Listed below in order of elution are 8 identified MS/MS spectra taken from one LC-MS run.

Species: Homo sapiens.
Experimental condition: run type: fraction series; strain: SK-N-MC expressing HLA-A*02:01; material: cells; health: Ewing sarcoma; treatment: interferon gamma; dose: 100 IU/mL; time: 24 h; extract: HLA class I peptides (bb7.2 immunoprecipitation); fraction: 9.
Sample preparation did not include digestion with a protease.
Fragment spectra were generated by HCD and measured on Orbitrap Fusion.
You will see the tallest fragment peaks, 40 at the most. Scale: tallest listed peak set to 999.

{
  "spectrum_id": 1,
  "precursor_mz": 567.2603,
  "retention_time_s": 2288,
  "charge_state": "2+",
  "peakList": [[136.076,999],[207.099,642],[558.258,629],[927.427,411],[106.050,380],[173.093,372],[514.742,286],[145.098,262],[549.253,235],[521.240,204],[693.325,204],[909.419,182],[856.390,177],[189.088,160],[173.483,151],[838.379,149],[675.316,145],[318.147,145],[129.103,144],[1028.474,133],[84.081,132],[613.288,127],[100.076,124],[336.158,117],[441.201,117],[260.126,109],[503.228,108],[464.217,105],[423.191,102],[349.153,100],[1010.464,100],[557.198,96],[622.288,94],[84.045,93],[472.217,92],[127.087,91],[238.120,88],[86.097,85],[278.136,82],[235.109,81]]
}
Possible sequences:
1. ATYGQTAYATS (0.99)
Peak identities: 106.050 y1+ | 207.099 y2+ | 278.136 y3+ | 441.201 y4+ | 613.288 y6+ | 173.093 b2+ | 336.158 b3+ | 521.240 b5+ | 622.288 b6+ | 693.325 b7+ | 856.390 b8+ | 927.427 b9+ | 1028.474 b10+ | 189.088 y2-H2O+ | 260.126 y3-H2O+ | 423.191 y4-H2O+ | 318.147 b3-H2O+ | 503.228 b5-H2O+ | 675.316 b7-H2O+ | 838.379 b8-H2O+ | 909.419 b9-H2O+ | 1010.464 b10-H2O+ | 145.098 a2+ | 558.258 precursor-H2O++ | 235.109 internal-AY | 349.153 internal-YGQ | 464.217 internal-QTAY | 84.045 immonium Q-NH3 | 136.076 immonium Y

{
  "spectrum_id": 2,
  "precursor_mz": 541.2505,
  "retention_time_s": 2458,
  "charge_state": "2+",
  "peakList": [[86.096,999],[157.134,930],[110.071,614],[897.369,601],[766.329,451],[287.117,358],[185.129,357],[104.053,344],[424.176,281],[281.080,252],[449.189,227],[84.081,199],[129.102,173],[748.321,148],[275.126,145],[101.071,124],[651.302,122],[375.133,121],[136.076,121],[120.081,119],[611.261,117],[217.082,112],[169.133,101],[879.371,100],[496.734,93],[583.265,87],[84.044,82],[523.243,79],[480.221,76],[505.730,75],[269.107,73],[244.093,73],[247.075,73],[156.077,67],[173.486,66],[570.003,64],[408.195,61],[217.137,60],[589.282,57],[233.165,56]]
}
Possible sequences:
1. ALMDQVHHM (0.99)
Peak identities: 287.117 y2+ | 424.176 y3+ | 523.243 y4+ | 651.302 y5+ | 766.329 y6+ | 897.369 y7+ | 449.189 y7++ | 505.730 y8++ | 185.129 b2+ | 269.107 y2-H2O+ | 748.321 y6-H2O+ | 157.134 a2+ | 244.093 internal-DQ | 247.075 internal-MD | 275.126 internal-HH | 375.133 internal-MDQ | 480.221 internal-DQVH | 84.044 immonium Q-NH3 | 86.096 immonium L/I | 101.071 immonium Q | 104.053 immonium M | 110.071 immonium H

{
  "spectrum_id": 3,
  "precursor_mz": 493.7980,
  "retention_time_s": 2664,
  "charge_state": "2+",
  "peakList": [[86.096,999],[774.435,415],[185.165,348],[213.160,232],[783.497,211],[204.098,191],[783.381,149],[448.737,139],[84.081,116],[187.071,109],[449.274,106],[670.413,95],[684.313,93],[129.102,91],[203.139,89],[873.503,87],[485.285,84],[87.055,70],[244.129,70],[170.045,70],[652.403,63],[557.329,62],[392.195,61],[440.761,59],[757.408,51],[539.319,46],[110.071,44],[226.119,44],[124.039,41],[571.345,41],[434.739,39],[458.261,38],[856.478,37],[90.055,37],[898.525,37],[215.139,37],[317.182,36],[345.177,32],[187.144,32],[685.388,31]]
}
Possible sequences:
1. IVDKTIINA (0.98)
Peak identities: 90.055 y1+ | 204.098 y2+ | 317.182 y3+ | 774.435 y7+ | 873.503 y8+ | 213.160 b2+ | 557.329 b5+ | 670.413 b6+ | 783.497 b7+ | 449.274 b8++ | 187.071 y2-NH3+ | 757.408 y7-NH3+ | 856.478 y8-NH3+ | 539.319 b5-H2O+ | 652.403 b6-H2O+ | 440.761 b8-NH3++ | 185.165 a2+ | 485.285 precursor-NH3++ | 187.144 internal-TI-CO | 215.139 internal-TI | 244.129 internal-DK | 345.177 internal-DKT | 458.261 internal-DKTI | 84.081 immonium K-NH3 | 86.096 immonium L/I | 87.055 immonium N

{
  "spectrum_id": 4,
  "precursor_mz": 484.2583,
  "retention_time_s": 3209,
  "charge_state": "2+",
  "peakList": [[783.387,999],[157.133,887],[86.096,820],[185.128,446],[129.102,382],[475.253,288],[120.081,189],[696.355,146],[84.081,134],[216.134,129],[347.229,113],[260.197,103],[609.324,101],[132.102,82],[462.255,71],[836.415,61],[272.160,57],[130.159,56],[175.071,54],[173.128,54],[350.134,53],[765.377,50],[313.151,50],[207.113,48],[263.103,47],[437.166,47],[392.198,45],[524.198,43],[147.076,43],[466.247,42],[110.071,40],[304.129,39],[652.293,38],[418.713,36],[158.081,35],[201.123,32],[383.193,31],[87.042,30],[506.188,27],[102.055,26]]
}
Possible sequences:
1. ALSSFDSKL (0.99)
Peak identities: 132.102 y1+ | 260.197 y2+ | 347.229 y3+ | 462.255 y4+ | 609.324 y5+ | 696.355 y6+ | 783.387 y7+ | 392.198 y7++ | 185.128 b2+ | 272.160 b3+ | 836.415 b8+ | 418.713 b8++ | 765.377 y7-H2O+ | 383.193 y7-H2O++ | 157.133 a2+ | 475.253 precursor-H2O++ | 147.076 internal-SS-CO | 173.128 internal-LS-CO | 175.071 internal-SS | 201.123 internal-LS | 216.134 internal-SK | 263.103 internal-FD | 350.134 internal-SFD | 437.166 internal-SSFD | 84.081 immonium K-NH3 | 86.096 immonium L/I | 120.081 immonium F

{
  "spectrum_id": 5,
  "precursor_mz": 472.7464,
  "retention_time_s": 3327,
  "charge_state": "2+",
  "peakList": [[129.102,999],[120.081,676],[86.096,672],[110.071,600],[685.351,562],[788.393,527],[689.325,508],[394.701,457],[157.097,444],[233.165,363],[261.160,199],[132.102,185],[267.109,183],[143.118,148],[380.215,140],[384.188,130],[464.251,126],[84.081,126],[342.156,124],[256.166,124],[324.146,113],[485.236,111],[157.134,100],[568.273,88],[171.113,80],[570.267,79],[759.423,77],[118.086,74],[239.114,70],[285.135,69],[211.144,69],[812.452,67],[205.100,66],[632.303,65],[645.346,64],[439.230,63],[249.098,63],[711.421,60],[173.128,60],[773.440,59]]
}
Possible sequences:
1. GVVGFHESL (0.99)
Peak identities: 132.102 y1+ | 485.236 y4+ | 632.303 y5+ | 689.325 y6+ | 788.393 y7+ | 394.701 y7++ | 157.097 b2+ | 256.166 b3+ | 129.102 a2+ | 239.114 internal-HE-CO | 249.098 internal-HE-H2O | 267.109 internal-HE | 285.135 internal-FH | 342.156 internal-GFH | 86.096 immonium L/I | 110.071 immonium H | 120.081 immonium F

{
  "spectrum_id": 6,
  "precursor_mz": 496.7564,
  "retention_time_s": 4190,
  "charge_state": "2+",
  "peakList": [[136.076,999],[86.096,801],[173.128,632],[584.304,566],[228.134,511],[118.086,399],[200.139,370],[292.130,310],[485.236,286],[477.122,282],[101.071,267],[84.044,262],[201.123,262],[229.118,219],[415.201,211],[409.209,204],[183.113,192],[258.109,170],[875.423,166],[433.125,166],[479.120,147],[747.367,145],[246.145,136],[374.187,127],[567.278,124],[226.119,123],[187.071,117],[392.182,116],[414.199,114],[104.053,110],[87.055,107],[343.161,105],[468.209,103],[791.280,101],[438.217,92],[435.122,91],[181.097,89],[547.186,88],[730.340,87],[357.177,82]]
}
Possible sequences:
1. NLDAAVYQV (0.99)
Peak identities: 118.086 y1+ | 246.145 y2+ | 409.209 y3+ | 228.134 b2+ | 343.161 b3+ | 414.199 b4+ | 485.236 b5+ | 584.304 b6+ | 747.367 b7+ | 875.423 b8+ | 229.118 y2-NH3+ | 392.182 y3-NH3+ | 468.209 b5-NH3+ | 567.278 b6-NH3+ | 730.340 b7-NH3+ | 87.055 a1+ | 200.139 a2+ | 187.071 internal-DA | 258.109 internal-DAA | 292.130 internal-YQ | 357.177 internal-DAAV | 84.044 immonium Q-NH3 | 86.096 immonium L/I | 101.071 immonium Q | 136.076 immonium Y

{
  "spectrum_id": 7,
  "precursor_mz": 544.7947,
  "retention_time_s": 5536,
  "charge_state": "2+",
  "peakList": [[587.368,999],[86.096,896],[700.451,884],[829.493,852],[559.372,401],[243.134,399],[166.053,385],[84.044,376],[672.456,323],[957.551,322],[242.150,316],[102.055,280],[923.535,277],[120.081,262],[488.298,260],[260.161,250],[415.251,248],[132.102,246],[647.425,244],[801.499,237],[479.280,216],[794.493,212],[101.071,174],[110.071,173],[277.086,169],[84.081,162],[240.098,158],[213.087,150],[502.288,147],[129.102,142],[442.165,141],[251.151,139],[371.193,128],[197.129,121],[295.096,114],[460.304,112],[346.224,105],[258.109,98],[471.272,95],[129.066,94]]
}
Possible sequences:
1. HLLIGLFEM[+15.9949] (0.99)
Peak identities: 166.053 y1+ | 295.096 y2+ | 442.165 y3+ | 251.151 b2+ | 647.425 b6+ | 794.493 b7+ | 923.535 b8+ | 277.086 y2-H2O+ | 346.224 b3-H2O+ | 84.044 immonium E-H2O | 86.096 immonium L/I | 102.055 immonium E | 110.071 immonium H | 120.081 immonium F
Likely interfering peptide: RLFAVLEQL, charge 2, m/z 544.83; its peaks: 132.102 y1+ | 260.161 y2+ | 488.298 b4+ | 502.288 y4+ | 587.368 b5+ | 700.451 b6+ | 829.493 b7+ | 957.551 b8+

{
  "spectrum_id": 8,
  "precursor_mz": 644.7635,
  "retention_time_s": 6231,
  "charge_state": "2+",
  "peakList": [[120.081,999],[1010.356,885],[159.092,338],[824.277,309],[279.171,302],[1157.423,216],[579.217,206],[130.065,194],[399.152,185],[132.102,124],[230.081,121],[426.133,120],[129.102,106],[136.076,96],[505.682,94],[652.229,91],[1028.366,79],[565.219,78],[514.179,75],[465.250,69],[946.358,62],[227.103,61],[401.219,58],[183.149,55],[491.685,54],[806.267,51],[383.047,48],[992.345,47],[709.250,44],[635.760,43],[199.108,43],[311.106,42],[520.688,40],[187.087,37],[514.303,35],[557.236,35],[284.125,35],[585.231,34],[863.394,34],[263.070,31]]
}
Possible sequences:
1. YM[+15.9949]DPEGDWFL (0.99)
Peak identities: 132.102 y1+ | 279.171 y2+ | 465.250 y3+ | 863.394 y7+ | 311.106 b2+ | 426.133 b3+ | 652.229 b5+ | 709.250 b6+ | 824.277 b7+ | 1010.356 b8+ | 1157.423 b9+ | 806.267 b7-H2O+ | 946.358 b8-CH4SO+ | 992.345 b8-H2O+ | 635.760 precursor-H2O++ | 199.108 internal-PE-CO | 227.103 internal-PE | 263.070 internal-M[+15.9949]D | 284.125 internal-PEG | 399.152 internal-DPEG | 585.231 internal-PEGDW | 120.081 immonium F | 136.076 immonium Y | 159.092 immonium W